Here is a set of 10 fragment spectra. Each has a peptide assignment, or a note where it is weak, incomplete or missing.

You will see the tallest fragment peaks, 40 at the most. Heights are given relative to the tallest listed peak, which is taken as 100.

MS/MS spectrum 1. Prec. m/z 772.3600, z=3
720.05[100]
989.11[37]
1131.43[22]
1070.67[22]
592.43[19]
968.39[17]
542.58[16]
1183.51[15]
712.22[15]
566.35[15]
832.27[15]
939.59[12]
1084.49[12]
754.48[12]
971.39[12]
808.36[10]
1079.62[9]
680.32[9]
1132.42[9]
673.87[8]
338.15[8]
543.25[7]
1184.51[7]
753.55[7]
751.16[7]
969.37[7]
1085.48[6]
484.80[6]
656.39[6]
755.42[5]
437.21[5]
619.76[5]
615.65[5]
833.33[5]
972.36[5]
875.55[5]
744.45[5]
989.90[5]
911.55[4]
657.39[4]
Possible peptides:
- [Acetyl]-LHFQM[Oxidation]EQIVYC[Carbamidomethyl]QDQVYR (medium)
Annotation:
720.05[100] unknown
989.11[37] b15^2
1131.43[22] y8
1070.67[22] unknown
592.43[19] unknown
968.39[17] y7
542.58[16] unknown
1183.51[15] unknown
712.22[15] unknown
566.35[15] y8^2
832.27[15] unknown
939.59[12] unknown
1084.49[12] unknown
754.48[12] b11^2
971.39[12] unknown
808.36[10] y6
1079.62[9] unknown
680.32[9] y5
1132.42[9] y8+i
673.87[8] unknown
338.15[8] y2
543.25[7] b8^2
1184.51[7] unknown
753.55[7] unknown
751.16[7] unknown
969.37[7] y7+i
1085.48[6] b8
484.80[6] y7^2
656.39[6] unknown
755.42[5] unknown
437.21[5] y3
619.76[5] unknown
615.65[5] y9^2
833.33[5] unknown
972.36[5] unknown
875.55[5] unknown
744.45[5] unknown
989.90[5] unknown
911.55[4] unknown
657.39[4] unknown

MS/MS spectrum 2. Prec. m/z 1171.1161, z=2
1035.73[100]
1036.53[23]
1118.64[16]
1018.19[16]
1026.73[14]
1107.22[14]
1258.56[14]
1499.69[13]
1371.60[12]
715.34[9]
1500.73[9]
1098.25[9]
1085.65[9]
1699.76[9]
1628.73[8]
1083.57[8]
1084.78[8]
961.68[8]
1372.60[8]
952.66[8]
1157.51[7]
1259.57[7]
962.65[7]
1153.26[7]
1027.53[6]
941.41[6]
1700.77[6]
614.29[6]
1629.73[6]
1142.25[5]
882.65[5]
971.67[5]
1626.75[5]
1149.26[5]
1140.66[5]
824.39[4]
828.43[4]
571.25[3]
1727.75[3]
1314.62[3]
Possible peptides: unknown

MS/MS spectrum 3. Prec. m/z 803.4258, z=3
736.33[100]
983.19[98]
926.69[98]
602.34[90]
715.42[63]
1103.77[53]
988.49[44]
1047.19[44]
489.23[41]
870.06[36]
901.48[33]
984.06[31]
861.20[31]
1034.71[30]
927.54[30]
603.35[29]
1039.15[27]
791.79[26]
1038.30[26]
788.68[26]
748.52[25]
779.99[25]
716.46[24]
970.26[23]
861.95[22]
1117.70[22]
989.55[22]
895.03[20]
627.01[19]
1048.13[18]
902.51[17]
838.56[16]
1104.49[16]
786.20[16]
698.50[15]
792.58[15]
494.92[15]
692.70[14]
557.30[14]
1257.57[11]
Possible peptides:
- AMLQLLQDKDTYSWLLK[Carbamidomethyl]ER (low)
- AMLQLLQDKDTYSWLLKE[Carbamidomethyl]R (very low)
Annotation for the first candidate:
736.33[100] y17^3
983.19[98] y15^2
926.69[98] y14^2
602.34[90] y4
715.42[63] y5
1103.77[53] y17^2
988.49[44] y7
1047.19[44] y16^2
489.23[41] y3
870.06[36] y13^2
901.48[33] y6
984.06[31] unknown
861.20[31] unknown
1034.71[30] unknown
927.54[30] unknown
603.35[29] y4+i
1039.15[27] unknown
791.79[26] unknown
1038.30[26] unknown
788.68[26] unknown
748.52[25] y11^2
779.99[25] y18^3
716.46[24] y5+i
970.26[23] unknown
861.95[22] unknown
1117.70[22] b18^2
989.55[22] y7+i
895.03[20] b15-H2O^2
627.01[19] y9^2
1048.13[18] unknown
902.51[17] y6+i
838.56[16] b14-H2O^2
1104.49[16] unknown
786.20[16] unknown
698.50[15] y16^3 or y5-NH3
792.58[15] unknown
494.92[15] y7^2
692.70[14] unknown
557.30[14] b5
1257.57[11] b11

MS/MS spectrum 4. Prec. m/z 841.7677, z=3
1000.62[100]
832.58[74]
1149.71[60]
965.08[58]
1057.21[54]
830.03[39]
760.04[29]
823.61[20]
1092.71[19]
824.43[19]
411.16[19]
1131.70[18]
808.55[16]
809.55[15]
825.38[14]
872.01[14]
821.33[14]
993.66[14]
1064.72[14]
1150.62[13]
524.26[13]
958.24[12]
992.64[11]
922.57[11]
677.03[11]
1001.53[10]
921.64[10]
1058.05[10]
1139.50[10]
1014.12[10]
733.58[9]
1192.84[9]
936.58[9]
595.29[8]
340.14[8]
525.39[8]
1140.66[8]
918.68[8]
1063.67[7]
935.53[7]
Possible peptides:
- [Delta:H(2)C(2)]-AQNAIAGEGMGISHELITLEISSR (low)
Annotation:
1000.62[100] y19^2
832.58[74] unknown
1149.71[60] y22^2
965.08[58] y18^2
1057.21[54] y20^2
830.03[39] unknown
760.04[29] unknown
823.61[20] unknown
1092.71[19] y21^2
824.43[19] unknown
411.16[19] b4
1131.70[18] b22^2
808.55[16] unknown
809.55[15] unknown
825.38[14] unknown
872.01[14] y16^2
821.33[14] b9-NH3
993.66[14] unknown
1064.72[14] unknown
1150.62[13] unknown
524.26[13] b5
958.24[12] b19-H2O^2
992.64[11] unknown
922.57[11] unknown
677.03[11] unknown
1001.53[10] unknown
921.64[10] unknown
1058.05[10] unknown
1139.50[10] b12
1014.12[10] unknown
733.58[9] unknown
1192.84[9] unknown
936.58[9] y17^2
595.29[8] b6
340.14[8] b3
525.39[8] unknown
1140.66[8] unknown
918.68[8] y8
1063.67[7] unknown
935.53[7] unknown

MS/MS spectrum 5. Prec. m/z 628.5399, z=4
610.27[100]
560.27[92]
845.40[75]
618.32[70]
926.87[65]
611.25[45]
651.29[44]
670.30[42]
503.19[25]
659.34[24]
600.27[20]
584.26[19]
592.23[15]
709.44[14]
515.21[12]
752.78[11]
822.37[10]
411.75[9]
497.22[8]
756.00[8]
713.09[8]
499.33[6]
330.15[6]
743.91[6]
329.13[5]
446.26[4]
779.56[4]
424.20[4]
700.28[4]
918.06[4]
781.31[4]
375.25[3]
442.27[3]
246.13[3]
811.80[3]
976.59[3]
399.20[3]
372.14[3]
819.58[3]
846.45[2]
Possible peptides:
- N[Deamidated]NYRNAHSATTWSGQYVGGAEAR (low)
- NN[Deamidated]YRNAHSATTWSGQYVGGAEAR (very low)
- NNYRN[Deamidated]AHSATTWSGQYVGGAEAR (very low)
Protein: Streptavidin (P22629)
Location: 105-127
Organism: Streptomyces avidinii
Annotation for the first candidate:
610.27[100] unknown
560.27[92] y6
845.40[75] b15^2
618.32[70] b16^3
926.87[65] b16^2
611.25[45] unknown
651.29[44] b17^3
670.30[42] b18^3
503.19[25] y5
659.34[24] y7
600.27[20] unknown
584.26[19] unknown
592.23[15] unknown
709.44[14] b12^2
515.21[12] b9^2
752.78[11] b13^2
822.37[10] y8
411.75[9] y8^2
497.22[8] unknown
756.00[8] unknown
713.09[8] unknown
499.33[6] unknown
330.15[6] y7^2
743.91[6] b13-H2O^2
329.13[5] unknown
446.26[4] y4
779.56[4] unknown
424.20[4] unknown
700.28[4] b12-H2O^2
918.06[4] b16-H2O^2
781.31[4] b14^2
375.25[3] unknown
442.27[3] unknown
246.13[3] y2
811.80[3] unknown
976.59[3] b17^2
399.20[3] unknown
372.14[3] unknown
819.58[3] unknown
846.45[2] unknown

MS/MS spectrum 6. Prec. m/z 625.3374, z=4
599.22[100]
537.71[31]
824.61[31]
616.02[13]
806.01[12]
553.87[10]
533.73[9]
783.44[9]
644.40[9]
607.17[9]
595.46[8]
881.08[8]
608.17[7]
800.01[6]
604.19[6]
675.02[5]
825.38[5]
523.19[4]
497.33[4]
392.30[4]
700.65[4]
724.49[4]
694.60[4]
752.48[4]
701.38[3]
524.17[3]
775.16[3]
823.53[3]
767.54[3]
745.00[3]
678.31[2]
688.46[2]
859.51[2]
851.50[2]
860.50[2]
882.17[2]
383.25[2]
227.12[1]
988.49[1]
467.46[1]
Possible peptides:
- TLRDPSLPLLE[Carbamidomethyl]LQDIMTSVSGR (very low)
- TLRDPSLPLLELQD[Carbamidomethyl]IMTSVSGR (very low)
- TLRDPSLPLLELQDIM[Carbamidomethyl]TSVSGR (very low)
Annotation for the first candidate:
599.22[100] unknown
537.71[31] unknown
824.61[31] b14^2
616.02[13] unknown
806.01[12] unknown
553.87[10] b10^2
533.73[9] unknown
783.44[9] b7
644.40[9] unknown
607.17[9] unknown
595.46[8] unknown
881.08[8] unknown
608.17[7] unknown
800.01[6] y21^3
604.19[6] unknown
675.02[5] unknown
825.38[5] unknown
523.19[4] unknown
497.33[4] b9^2
392.30[4] b7^2
700.65[4] unknown
724.49[4] unknown
694.60[4] unknown
752.48[4] unknown
701.38[3] unknown
524.17[3] unknown
775.16[3] unknown
823.53[3] unknown
767.54[3] b13^2
745.00[3] unknown
678.31[2] unknown
688.46[2] unknown
859.51[2] unknown
851.50[2] unknown
860.50[2] unknown
882.17[2] unknown
383.25[2] unknown
227.12[1] unknown
988.49[1] unknown
467.46[1] unknown

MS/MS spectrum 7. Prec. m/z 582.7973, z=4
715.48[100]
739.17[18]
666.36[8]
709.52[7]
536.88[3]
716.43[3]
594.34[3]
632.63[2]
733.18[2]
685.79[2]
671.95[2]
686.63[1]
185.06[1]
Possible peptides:
- LAFTDVSIKN[Deamidated]FEEFFNLHR (low)
- LAFTDVSIKNFEEFFN[Deamidated]LHR (very low)
Annotation for the first candidate:
715.48[100] y17^3
739.17[18] y18^3 or b13-H2O^2
666.36[8] y16^3
709.52[7] y17-H2O^3
536.88[3] b10-H2O^2
716.43[3] unknown
594.34[3] y14^3
632.63[2] y15^3
733.18[2] unknown
685.79[2] unknown
671.95[2] unknown
686.63[1] unknown
185.06[1] b2

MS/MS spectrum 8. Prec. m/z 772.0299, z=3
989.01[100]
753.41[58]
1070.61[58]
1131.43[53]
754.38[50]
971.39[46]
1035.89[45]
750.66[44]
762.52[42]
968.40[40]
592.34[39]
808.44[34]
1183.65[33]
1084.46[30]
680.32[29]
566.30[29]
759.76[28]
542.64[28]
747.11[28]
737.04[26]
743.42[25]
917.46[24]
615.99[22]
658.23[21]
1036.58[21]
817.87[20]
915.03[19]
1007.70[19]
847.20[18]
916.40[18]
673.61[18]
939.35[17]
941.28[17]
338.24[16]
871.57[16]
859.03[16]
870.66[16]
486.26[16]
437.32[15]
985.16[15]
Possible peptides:
- LH[Carbamidomethyl]FQMEQIVYC[Carbamidomethyl]QDQVYR (very low)
- LHFQM[Carbamidomethyl]EQIVYC[Carbamidomethyl]QDQVYR (very low)
- LHFQME[Carbamidomethyl]QIVYC[Carbamidomethyl]QDQVYR (very low)
- [Carbamidomethyl]-LHFQMEQIVYC[Carbamidomethyl]QDQVYR (very low)
Annotation for the first candidate:
989.01[100] b15^2
753.41[58] unknown
1070.61[58] b16^2
1131.43[53] y8
754.38[50] unknown
971.39[46] b7
1035.89[45] unknown
750.66[44] unknown
762.52[42] unknown
968.40[40] y7
592.34[39] b9^2
808.44[34] y6
1183.65[33] b9
1084.46[30] b8
680.32[29] y5
566.30[29] y8^2 or b4-NH3
759.76[28] unknown
542.64[28] b8^2
747.11[28] unknown
737.04[26] unknown
743.42[25] unknown
917.46[24] unknown
615.99[22] y9^2
658.23[21] unknown
1036.58[21] unknown
817.87[20] b12^2
915.03[19] unknown
1007.70[19] unknown
847.20[18] unknown
916.40[18] unknown
673.61[18] unknown
939.35[17] b14^2
941.28[17] unknown
338.24[16] y2
871.57[16] unknown
859.03[16] unknown
870.66[16] unknown
486.26[16] b7^2
437.32[15] y3
985.16[15] unknown

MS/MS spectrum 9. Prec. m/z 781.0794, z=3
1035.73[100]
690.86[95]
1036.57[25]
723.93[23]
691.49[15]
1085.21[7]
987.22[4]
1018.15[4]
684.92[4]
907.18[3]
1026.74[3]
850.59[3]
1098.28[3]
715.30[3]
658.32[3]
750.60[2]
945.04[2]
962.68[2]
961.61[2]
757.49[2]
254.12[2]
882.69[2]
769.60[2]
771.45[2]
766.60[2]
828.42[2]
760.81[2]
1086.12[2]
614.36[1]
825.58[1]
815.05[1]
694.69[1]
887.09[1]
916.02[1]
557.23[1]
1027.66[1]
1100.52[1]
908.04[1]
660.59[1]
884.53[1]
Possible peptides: no reliable match

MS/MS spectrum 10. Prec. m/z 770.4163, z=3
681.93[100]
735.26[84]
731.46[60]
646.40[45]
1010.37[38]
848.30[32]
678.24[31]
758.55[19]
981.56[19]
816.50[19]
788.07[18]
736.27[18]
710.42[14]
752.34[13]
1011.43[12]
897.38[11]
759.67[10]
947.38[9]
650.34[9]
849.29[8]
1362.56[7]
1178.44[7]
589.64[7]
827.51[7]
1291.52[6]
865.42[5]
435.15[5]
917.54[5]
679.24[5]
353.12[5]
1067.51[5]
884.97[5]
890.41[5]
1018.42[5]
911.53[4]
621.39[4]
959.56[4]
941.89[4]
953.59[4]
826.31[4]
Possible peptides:
- ALGVEQDLALPAIAVIGDQSSGK[Carbamidomethyl] (very low)
- ALGVEQDLALPAIAVIGD[Carbamidomethyl]QSSGK (very low)
Annotation for the first candidate:
681.93[100] b14^2
735.26[84] y7
731.46[60] b15^2
646.40[45] b13^2
1010.37[38] b10
848.30[32] y8
678.24[31] y6
758.55[19] unknown
981.56[19] b20^2
816.50[19] b17^2
788.07[18] b16^2
736.27[18] y7+i
710.42[14] unknown
752.34[13] unknown
1011.43[12] b10+i
897.38[11] b9
759.67[10] unknown
947.38[9] y9
650.34[9] y13^2
849.29[8] y8+i
1362.56[7] b14
1178.44[7] b12
589.64[7] b12^2
827.51[7] unknown
1291.52[6] b13
865.42[5] unknown
435.15[5] y4
917.54[5] unknown
679.24[5] y6+i
353.12[5] unknown
1067.51[5] unknown
884.97[5] unknown
890.41[5] unknown
1018.42[5] y10
911.53[4] y18-H2O^2
621.39[4] unknown
959.56[4] unknown
941.89[4] unknown
953.59[4] unknown
826.31[4] b8

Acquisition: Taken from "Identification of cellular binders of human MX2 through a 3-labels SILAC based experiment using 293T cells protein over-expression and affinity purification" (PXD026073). organism=Homo sapiens. The study searches for cellular proteins that bind the interferon-induced antiviral protein MX2 in human 293T cells. Tagged MX2, MX1, the MX2 R11-13A mutant, GFP or GFP fused to the MX2 amino-terminal domain, or empty vector were over-expressed in cells labelled by 3-plex SILAC, affinity purified, pooled and compared by binding protein ratios. The digestion used trypsin. Instrument of acquisition: LTQ Orbitrap Velos. MS2 resolution: low (0.5 m/z tolerance).